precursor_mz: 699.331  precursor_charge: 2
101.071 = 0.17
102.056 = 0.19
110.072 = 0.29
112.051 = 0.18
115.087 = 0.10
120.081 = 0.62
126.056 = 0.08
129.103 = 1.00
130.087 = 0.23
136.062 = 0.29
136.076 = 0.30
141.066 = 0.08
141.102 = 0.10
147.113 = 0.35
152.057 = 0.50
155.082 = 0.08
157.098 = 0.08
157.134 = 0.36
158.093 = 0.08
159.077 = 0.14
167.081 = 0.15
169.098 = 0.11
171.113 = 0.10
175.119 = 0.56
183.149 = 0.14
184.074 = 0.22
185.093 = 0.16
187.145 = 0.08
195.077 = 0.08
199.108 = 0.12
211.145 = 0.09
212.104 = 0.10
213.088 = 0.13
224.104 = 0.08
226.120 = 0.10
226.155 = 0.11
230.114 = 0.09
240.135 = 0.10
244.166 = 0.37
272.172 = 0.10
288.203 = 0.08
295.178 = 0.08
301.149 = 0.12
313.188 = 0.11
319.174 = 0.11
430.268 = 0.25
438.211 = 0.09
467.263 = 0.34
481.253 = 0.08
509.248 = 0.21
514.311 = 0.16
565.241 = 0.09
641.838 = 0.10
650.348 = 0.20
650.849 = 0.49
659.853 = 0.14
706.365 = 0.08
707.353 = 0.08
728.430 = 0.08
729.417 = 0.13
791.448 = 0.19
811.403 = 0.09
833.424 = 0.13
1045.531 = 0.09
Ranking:
1. KGDHAPNIPGS(ph)PK - 0.99
PTMs: phosphorylation on S11 | Molecular formula: C57H93N18O21P | Calculated mass: 1396.6500 Da | Matched intensity: 34%
Marked peaks:
m/z 110.072: imm(H)
m/z 129.103: y1-H2O
m/z 130.087: y1-NH3
m/z 147.113: y1
m/z 169.098: b2-NH3
m/z 226.155: y2-H2O
m/z 244.166: y2
m/z 301.149: b3
m/z 313.188: y3-H3PO4
m/z 438.211: b4
m/z 467.263: y5-H3PO4
m/z 481.253: a5
m/z 509.248: b5
m/z 565.241: y5
m/z 650.348: parent-H3PO4++
m/z 791.448: y8-H3PO4
m/z 833.424: b8

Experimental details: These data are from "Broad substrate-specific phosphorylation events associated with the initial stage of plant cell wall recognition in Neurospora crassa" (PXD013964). Taxonomy: Neurospora crassa. Recorded for this sample: strain: FGSC 2489; genotype: wild type; medium: Vogel's salts, pre-grown on 2% sucrose; treatment: D-xylose; dose: 2 mM; time: 2 minute; extract: IMAC phosphopeptide enrichment. The protease here was trypsin. The mass spectrometer used for acquisition was Q Exactive.